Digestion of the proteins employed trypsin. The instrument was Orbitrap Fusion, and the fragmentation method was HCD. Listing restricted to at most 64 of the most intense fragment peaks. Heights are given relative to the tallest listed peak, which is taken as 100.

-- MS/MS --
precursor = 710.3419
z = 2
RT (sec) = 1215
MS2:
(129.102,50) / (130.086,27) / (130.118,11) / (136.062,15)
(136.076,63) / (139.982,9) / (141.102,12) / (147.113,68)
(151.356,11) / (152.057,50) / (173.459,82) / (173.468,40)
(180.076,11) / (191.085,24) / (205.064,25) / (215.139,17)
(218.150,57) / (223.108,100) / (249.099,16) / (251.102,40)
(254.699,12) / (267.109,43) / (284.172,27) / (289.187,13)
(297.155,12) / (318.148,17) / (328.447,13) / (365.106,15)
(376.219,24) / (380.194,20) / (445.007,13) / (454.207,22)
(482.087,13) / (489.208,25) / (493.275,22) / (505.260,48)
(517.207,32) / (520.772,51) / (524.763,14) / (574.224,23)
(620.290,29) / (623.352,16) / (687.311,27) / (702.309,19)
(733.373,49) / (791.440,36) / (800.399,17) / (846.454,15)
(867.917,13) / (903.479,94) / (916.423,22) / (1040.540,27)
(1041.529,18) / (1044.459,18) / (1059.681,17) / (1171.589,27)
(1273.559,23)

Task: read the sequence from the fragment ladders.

The 2+ precursor ion, m/z 710.3419, has neutral mass 1418.669 Da.

Stepping through the y ions from the C-terminus, beginning from water plus a proton (19.018):
y1 147.113: +128.095 = K
y2 218.150: +71.037 = A
y3 289.187: +71.037 = A
y4 376.219: +87.032 = S
y5 505.260: +129.041 = E
y6 620.290: +115.030 = D
y7 733.373: +113.083 = L/I
y8 846.454: +113.081 = L/I
y9 903.479: +57.025 = G
y10 1040.540: +137.061 = H
Subtracting the last y ion from MH+: 379.14 = residues not identified by this step

b series, read from the N-terminus, starting from a proton (1.007):
b2 251.102: +250.095 = a mass that would fit S + Y
b4 517.207: +266.105 = a mass that would fit E + H
b5 574.224: +57.017 = G
b6 687.311: +113.087 = L/I
b7 800.399: +113.088 = L/I
b9 1044.459: +244.060 = a mass that would fit D + E
b? 1273.559: +229.100 = a mass that would fit Q + T
(MH+ - H2O) less the final b ion: 128.11 = K

Across the two ladders, b 251.102 to the complement of y 1040.540: 129.04 = E

The steps fix [gap 250.095]EHGLLDESAAK, where a mass stands for residues that they leave open. L stands for leucine or isoleucine, which have the same mass.

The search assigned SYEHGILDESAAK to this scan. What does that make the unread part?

250.095: SY, 250.095 by calculation
Calculated mass 1418.668 Da; observed 1418.669 Da.

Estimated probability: 0.99
Peaks accounted for:
129.102 → y1-H2O
130.086 → y1-NH3
136.076 → immonium Y
147.113 → y1
218.150 → y2
223.108 → a2
249.099 → internal EH-H2O
251.102 → b2
267.109 → internal EH
289.187 → y3
376.219 → y4
489.208 → a4
505.260 → y5
517.207 → b4
520.772 → y10^2
574.224 → b5
620.290 → y6
687.311 → b6
733.373 → y7
800.399 → b7
846.454 → y8
903.479 → y9
1040.540 → y10
1044.459 → b9
1273.559 → b12